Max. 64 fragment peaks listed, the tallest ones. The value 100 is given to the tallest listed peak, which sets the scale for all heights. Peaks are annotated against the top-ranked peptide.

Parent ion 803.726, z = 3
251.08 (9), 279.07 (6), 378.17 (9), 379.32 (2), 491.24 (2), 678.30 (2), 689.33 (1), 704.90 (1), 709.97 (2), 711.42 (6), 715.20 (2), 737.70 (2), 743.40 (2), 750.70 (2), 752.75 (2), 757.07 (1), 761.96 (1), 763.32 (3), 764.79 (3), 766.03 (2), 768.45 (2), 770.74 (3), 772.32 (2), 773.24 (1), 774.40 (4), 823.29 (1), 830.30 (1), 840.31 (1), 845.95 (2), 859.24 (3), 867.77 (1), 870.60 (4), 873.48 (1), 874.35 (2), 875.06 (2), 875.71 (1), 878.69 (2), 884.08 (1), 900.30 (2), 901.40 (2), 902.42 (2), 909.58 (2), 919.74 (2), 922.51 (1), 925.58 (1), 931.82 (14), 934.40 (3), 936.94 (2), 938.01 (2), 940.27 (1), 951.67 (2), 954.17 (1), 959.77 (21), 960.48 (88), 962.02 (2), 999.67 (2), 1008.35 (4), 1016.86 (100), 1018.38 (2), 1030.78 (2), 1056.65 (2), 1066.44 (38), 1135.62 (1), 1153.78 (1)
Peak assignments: [(709.97, "y13++"), (931.82, "y17++"), (959.77, "y18++ +G"), (1016.86, "y19++ +I"), (678.30, "y19+++"), (1066.44, "y20++ +V"), (279.07, "b2 +DY"), (378.17, "b3 +V"), (251.08, "a2"), (379.32, "b3 iso1")]
Possible identities:
* DYVIGNEAEILSYGENHGIKST - 90%
Modified residues: none
Chemical formula: C105H161N27O38
Calculated mass: 2408.1496 Da
Intensity explained: 51%
Bonds covered: 5 of 21
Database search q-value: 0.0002
Organism: Schizosaccharomyces pombe
Precursor neutral mass: 2408.156 Da

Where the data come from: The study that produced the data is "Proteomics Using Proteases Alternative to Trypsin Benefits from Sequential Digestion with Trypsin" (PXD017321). The sample was sourced from Schizosaccharomyces pombe OY26. Recorded for this sample: strain: oy26; material: whole cell lysate; extract: in-gel digest with AspN. enzyme=Asp-N. Which instrument and fragmentation? LTQ Orbitrap Elite and CID. Fragments were measured at unit resolution, so match them within 0.5 m/z.